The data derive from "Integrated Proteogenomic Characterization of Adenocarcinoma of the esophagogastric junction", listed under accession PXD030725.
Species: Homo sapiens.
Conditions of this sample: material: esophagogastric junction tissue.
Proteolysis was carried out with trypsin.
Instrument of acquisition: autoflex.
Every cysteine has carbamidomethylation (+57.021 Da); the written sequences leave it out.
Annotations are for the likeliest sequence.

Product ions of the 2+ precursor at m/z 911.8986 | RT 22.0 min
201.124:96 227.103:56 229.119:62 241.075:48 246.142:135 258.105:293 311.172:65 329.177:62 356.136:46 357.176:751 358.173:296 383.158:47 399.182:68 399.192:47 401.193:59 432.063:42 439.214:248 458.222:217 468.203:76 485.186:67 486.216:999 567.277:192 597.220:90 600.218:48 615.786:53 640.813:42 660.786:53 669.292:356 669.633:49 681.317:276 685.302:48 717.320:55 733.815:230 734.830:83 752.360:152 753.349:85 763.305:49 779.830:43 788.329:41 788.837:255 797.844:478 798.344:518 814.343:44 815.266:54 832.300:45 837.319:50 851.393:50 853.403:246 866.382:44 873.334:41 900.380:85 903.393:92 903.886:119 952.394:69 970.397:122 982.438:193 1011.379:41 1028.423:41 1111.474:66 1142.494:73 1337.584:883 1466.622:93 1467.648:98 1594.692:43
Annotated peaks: no ion series assigned
Potential peptides: no peptide assigned
Neutral mass: 1821.783 Da